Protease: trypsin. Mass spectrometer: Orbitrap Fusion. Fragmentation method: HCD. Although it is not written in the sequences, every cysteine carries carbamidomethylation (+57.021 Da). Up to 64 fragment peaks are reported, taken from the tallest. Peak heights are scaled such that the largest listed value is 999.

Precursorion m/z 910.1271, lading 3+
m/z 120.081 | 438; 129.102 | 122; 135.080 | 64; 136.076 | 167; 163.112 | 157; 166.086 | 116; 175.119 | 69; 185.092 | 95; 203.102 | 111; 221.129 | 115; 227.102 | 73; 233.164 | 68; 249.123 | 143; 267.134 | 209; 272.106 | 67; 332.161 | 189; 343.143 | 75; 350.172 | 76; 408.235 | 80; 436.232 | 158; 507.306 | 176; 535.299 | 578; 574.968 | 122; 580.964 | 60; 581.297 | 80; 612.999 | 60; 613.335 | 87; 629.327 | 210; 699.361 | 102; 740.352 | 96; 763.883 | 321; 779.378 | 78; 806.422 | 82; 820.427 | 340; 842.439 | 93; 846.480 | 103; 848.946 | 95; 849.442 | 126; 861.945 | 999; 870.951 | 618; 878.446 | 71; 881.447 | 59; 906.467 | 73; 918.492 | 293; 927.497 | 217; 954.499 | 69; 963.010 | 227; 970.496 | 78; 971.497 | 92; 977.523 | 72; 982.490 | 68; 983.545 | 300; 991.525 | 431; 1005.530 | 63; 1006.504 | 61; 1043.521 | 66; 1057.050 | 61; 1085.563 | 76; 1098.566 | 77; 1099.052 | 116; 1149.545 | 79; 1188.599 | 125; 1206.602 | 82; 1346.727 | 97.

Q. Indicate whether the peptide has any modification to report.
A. Negative.

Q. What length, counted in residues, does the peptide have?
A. 25 residues.

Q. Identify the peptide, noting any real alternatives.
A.
#1 LGQHVPTLHPTSEELTIAGMTFTTF - 99%

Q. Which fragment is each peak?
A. 120.081 F immonium; 166.086 y1; 185.092 internal TT-H2O; 203.102 internal TT; 249.123 y2-H2O; 267.134 y2; 350.172 y3-H2O; 408.235 a4; 436.232 b4; 507.306 a5; 535.299 b5; 699.361 b13 2+; 763.883 b14 2+; 820.427 b15 2+; 846.480 b8; 861.945 b16-H2O 2+; 870.951 b16 2+; 918.492 b17-H2O 2+; 927.497 b17 2+; 954.499 b18-NH3 2+; 963.010 b18 2+; 983.545 b9; 991.525 b19 2+; 1057.050 b20 2+; 1098.566 b21-H2O 2+; 1099.052 b21-NH3 2+; 1206.602 y22-H2O 2+

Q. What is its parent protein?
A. Small COPII coat GTPase SAR1A (SAR1A, Q9NR31), residues 50 to 74; it is shared, with other genes numbering 1.

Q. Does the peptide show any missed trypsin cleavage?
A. Zero.

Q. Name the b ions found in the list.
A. b4, b5, b8, b9, b13, b14, b15, b16, b17, b18, b19 and b20.